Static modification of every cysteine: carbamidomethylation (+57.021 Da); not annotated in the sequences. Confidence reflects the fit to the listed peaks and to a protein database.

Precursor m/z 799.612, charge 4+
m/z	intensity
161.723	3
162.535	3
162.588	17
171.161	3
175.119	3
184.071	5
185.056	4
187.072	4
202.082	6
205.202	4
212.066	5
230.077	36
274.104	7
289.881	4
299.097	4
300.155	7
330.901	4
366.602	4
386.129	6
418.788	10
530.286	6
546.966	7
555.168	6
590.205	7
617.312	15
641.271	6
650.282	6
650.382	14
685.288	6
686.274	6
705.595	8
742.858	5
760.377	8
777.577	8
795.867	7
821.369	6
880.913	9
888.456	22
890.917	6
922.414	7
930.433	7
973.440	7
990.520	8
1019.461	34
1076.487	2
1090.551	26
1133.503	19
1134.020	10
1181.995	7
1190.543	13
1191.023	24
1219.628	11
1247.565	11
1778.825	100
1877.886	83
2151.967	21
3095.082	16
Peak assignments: 175.119 = y1 +R | 530.286 = y4 +AHF | 617.312 = y5 +S | 888.456 = y8 +GTL | 1090.551 = y10 +TT | 1778.825 = y15 | 1877.886 = y16 +V | 1019.461 = y17²⁺ +C | 2151.967 = y18 +N | 1076.487 = y18²⁺ | 1133.503 = y19²⁺ +N | 1190.543 = y20²⁺ +N | 230.077 = b2 +ND | 590.205 = b6 | 930.433 = b9 +ILN | 300.155 = y5-H2O²⁺ | 880.913 = y15-H2O²⁺ | 1181.995 = y20-NH3²⁺ | 212.066 = b2-H2O | 299.097 = b3-H2O | 386.129 = b4-H2O | 685.288 = b7-H2O | 686.274 = b7-NH3 | 202.082 = a2 | 187.072 = int. GE | 274.104 = int. SGE
Assignment: NDSSGEILNNNCVMEYHQTTGTLSAHFR (90%)
Modified residues: only the fixed ones
Theoretical neutral mass: 3194.4146 Da
Explained intensity: 66%
Source protein: Signal transducer and activator of transcription (LOC113046928, A0A6P6JVH5)
Precursor neutral mass: 3194.419 Da

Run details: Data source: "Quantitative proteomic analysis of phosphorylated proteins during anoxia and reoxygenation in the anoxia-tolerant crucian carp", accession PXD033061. Sample species: Carassius carassius. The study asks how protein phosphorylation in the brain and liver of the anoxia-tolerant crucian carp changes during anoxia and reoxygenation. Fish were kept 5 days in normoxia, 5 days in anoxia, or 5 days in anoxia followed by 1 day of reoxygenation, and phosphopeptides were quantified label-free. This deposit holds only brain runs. Conditions of this sample: material: brain; extract: phosphopeptides (TiO2 enrichment). The digestion used trypsin. The instrument was Q Exactive.